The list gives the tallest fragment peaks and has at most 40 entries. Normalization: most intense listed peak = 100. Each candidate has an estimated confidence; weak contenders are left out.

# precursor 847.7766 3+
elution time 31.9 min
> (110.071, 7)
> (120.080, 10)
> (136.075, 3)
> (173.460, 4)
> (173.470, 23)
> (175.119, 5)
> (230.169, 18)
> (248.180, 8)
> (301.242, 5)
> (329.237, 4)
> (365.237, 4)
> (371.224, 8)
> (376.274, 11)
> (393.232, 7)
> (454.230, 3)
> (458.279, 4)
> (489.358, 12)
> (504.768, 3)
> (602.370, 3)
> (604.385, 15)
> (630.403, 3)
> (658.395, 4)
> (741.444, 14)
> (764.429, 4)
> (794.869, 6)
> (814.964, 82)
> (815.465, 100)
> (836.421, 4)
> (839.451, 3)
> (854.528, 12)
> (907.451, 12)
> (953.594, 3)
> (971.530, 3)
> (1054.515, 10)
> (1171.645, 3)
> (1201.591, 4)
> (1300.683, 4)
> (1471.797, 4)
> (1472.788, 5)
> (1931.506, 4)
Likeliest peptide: [+229.1629]-YPNTMAFFSGNEVIHDLK[+229.1629]
Confidence in the match: 99%
Modified residues: a TMT 6/10/11-plex tag on the N-terminus and a TMT 6/10/11-plex tag on K18 | Theoretical neutral mass: 2540.3139 Da | Mass error: -2.3 ppm | Cleavages seen: 11 of 17 | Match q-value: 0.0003 | Protein: 1,3-beta-glucanosyltransferase (CTHT_0035460, G0S6S8) | Taxon: Chaetomium thermophilum | Measured neutral mass: 2540.308 Da | Stretches of unproven order: P2-M5, S9-E12
Labelled peaks: imm H 110.071, imm F 120.080, imm Y 136.075, whole tag 230.169, a1 365.237, y4 2+ 371.224, y1 376.274, b1 393.232, y2 489.358, y3 604.385, y4 741.444, b5 836.421, y5 854.528, b6 907.451, y6 953.594, b7 1054.515, b8 1201.591

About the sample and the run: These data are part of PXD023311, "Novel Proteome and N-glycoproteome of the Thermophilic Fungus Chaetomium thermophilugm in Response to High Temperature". Source species: Thermochaetoides thermophila. Experimental condition: strain: CGMCC 3.17990; material: mycelium; medium: CCM medium; time: 3 days growth; temperature: 30, 50 and 55 °C mixed in one TMT set; fraction: 12. The peptides come from proteins digested with trypsin. Data were collected with HCD fragmentation on Q Exactive Plus.